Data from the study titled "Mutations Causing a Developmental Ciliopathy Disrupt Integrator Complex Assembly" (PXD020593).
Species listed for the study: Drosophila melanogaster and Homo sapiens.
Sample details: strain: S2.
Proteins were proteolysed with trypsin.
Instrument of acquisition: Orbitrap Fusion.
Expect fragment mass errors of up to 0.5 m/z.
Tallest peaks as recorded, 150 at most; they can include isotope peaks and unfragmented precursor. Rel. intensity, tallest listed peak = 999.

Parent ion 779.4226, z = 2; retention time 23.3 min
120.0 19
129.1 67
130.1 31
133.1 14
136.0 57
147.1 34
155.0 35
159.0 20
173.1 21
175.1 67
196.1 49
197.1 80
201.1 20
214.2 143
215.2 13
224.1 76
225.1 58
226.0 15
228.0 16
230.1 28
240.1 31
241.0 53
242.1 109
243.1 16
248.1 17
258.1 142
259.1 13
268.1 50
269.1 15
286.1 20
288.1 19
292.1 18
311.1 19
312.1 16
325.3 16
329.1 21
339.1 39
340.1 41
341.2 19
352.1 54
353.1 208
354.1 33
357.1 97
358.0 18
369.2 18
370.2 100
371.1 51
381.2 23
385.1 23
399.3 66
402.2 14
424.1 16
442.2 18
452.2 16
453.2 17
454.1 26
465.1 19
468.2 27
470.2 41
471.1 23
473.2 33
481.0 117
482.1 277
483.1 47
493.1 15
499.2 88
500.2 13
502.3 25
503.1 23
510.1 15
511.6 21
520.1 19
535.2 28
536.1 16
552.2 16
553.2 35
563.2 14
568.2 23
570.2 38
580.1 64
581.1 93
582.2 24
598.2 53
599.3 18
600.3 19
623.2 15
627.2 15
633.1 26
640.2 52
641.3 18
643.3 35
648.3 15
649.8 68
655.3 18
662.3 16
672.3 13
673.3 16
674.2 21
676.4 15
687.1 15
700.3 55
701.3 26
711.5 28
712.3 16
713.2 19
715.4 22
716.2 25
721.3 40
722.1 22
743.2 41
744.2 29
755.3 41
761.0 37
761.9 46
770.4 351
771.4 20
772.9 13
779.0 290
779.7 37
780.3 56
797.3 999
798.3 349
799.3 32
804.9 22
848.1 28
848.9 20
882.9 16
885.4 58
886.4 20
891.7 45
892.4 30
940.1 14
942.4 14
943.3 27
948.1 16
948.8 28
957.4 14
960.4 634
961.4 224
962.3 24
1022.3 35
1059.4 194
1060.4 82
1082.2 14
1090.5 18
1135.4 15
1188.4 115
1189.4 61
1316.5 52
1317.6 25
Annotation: y1 175.1 | y4 473.2 | y6 643.3 | y7 700.3 | y8 797.3 | y9 960.4 | y10 1059.4 | y11 1188.4 | y12 1316.5 | b2 242.1 | b3 370.2 | b4 499.2 | b5 598.2 | y3-17 385.1 | y5-18 568.2 | b2-18 224.1 | b3-18 352.1 | b3-17 353.1 | b4-17 482.1 | b5-18 580.1 | b5-17 581.1 | b6-18 743.2 | a2 214.2 | a5 570.2 | b4-18 or y9^2 481.0 | parent-18^2 770.4 | imm. Y 136.0 | b3-17+i 354.1 | b4-17+i 483.1 | b4+i 500.2 | b5-17+i 582.2 | b5+i 599.3 | y7+i 701.3 | y8+i 798.3 | y9+i 961.4 | y10+i 1060.4 | y11+i 1189.4 | y12+i 1317.6
Top hit: QLQEVYPGGLANIR
Estimated confidence: almost certain
Modifications: none; Formula: C69H112N20O21; Theoretical neutral mass: 1556.8311 Da; Precursor mass error: -0.3 ppm; Share of listed intensity explained: 60%; Bond coverage: 9 of 13; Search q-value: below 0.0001; Organism: Drosophila melanogaster